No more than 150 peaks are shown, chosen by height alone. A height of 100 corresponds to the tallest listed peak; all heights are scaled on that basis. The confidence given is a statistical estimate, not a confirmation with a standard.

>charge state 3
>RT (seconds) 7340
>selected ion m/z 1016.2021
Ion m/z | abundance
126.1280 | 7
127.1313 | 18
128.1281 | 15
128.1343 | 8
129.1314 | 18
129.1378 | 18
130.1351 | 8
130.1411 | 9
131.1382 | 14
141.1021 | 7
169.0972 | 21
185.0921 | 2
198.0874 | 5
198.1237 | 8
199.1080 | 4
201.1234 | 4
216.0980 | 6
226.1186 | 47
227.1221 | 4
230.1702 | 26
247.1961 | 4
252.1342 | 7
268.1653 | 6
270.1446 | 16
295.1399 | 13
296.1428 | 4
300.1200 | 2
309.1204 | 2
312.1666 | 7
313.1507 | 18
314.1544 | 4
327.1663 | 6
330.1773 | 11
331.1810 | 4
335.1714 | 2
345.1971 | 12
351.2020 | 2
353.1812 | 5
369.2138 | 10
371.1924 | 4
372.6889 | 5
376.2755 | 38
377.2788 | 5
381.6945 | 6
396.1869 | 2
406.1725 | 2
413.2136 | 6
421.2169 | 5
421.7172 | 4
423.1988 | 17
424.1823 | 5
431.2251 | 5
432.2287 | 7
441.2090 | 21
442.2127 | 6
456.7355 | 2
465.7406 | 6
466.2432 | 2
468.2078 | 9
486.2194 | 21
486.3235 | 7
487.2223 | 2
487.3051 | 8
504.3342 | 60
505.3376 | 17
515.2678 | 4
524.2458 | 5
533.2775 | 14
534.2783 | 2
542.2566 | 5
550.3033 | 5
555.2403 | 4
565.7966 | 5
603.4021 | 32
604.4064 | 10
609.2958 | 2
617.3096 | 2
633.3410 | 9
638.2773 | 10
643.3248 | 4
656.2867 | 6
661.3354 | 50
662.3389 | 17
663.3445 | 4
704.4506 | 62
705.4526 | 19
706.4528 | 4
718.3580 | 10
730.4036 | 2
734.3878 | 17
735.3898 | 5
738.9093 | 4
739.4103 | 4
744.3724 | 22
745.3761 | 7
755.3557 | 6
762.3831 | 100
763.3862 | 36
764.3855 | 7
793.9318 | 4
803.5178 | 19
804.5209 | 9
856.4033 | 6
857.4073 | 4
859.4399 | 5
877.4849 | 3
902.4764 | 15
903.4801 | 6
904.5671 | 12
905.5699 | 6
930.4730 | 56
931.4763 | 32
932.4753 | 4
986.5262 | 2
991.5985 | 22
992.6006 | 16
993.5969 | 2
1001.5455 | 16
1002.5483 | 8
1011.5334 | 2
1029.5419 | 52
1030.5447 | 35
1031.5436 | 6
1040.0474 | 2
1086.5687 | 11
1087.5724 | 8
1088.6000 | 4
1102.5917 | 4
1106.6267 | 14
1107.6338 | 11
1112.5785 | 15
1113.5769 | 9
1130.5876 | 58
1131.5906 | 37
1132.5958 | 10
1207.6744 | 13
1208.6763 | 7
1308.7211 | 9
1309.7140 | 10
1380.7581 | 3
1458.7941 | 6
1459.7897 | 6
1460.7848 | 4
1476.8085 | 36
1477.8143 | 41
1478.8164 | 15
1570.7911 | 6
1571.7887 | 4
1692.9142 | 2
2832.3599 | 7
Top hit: (tmt)-DSTQTPAVTPQSQPATTDSTVTVQK(tmt) (99%)
PTMs: a TMT 6/10/11-plex tag on the N-terminus and a TMT 6/10/11-plex tag on K25 | Elemental formula: C123[13C]8H218N32[15N]2O48 | Mass error: -0.9 ppm | Intensity explained: 88% | Cleavages seen: 20 of 24 | Protein: Carnitine O-palmitoyltransferase 2, mitochondrial (CPT2, P23786) | Position in protein: 390-414 | Measured neutral mass: 3045.584 Da
Labelled peaks:
ion	m/z
b5	762.3831
y4	704.4506
y2	504.3342
b9	1130.5876
b7	930.4730
b8	1029.5419
b4	661.3354
PQ internal	226.1186
y12 isotope	1477.8143
y1	376.2755
b9 isotope	1131.5906
b5 isotope	763.3862
y12	1476.8085
b8 isotope	1030.5447
y3	603.4021
b7 isotope	931.4763
cleaved tag	230.1702
b5-H2O	744.3724
y7	991.5985
PA internal	169.0972
PQSQ internal	441.2090
PATTD internal	486.2194
y5	803.5178
y4 isotope	705.4526
reporter ion	127.1313
reporter ion	129.1314
PQS internal	313.1507
reporter ion	129.1378
b4 isotope	662.3389
a5	734.3878
y2 isotope	505.3376
TPA internal	270.1446
y7 isotope	992.6006
a8	1001.5455
y12 2nd isotope	1478.8164
reporter ion	128.1281
a7	902.4764
b9-H2O	1112.5785
reporter ion	131.1382
y8	1106.6267
b3	533.2775
y9	1207.6744
PQS-H2O internal	295.1399
b1	345.1971
y6	904.5671
y8 isotope	1107.6338
TPAV internal	369.2138
b9 2nd isotope	1132.5958
y10 isotope	1309.7140
y3 isotope	604.4064
a4	633.3410
y5 isotope	804.5209
reporter ion	130.1411
y10	1308.7211
b9-H2O isotope	1113.5769
PQ-CO internal	198.1237
y2-NH3	487.3051
reporter ion	128.1343
reporter ion	130.1351
a8 isotope	1002.5483
TPA-H2O internal	252.1342
y9 isotope	1208.6763
b5-H2O isotope	745.3761
b2	432.2287
b5 2nd isotope	764.3855
PA-CO internal	141.1021
y2-H2O	486.3235
reporter ion	126.1280
a7 isotope	903.4801
b8 2nd isotope	1031.5436
y6 isotope	905.5699
b13	1570.7911
y12-NH3	1459.7897
y12-H2O	1458.7941
QS internal	216.0980
QTP internal	327.1663
PQSQ internal isotope	442.2127
PAV internal	268.1653
a5 isotope	735.3898
QS-H2O internal	198.0874
y1 isotope	377.2788
b6	859.4399
PQ internal isotope	227.1221
VT internal	201.1234
a9	1102.5917
y13-H2O++	793.9318
b7 2nd isotope	932.4753
y4 2nd isotope	706.4528
PATT internal	371.1924
b3-H2O	515.2678
y12-NH3 isotope	1460.7848
y12++	738.9093
b4-H2O	643.3248
y12++ isotope	739.4103
b4 2nd isotope	663.3445
TP internal	199.1080
PQS internal isotope	314.1544
PQS-H2O internal isotope	296.1428
b13 isotope	1571.7887
b8-H2O	1011.5334
b3 isotope	534.2783
PQSQPA internal	609.2958
PATTD internal isotope	487.2223
y7 2nd isotope	993.5969

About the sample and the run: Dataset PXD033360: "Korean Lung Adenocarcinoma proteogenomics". Organism: Homo sapiens. Sample conditions: material: lung tissue; clinical group: never-smoker lung adenocarcinoma without EGFR or ALK alteration; extract: tryptic peptides, high-pH reversed-phase fraction, global proteome; fraction: 24. The proteins had been digested by trypsin. Data were collected with HCD fragmentation on Q Exactive.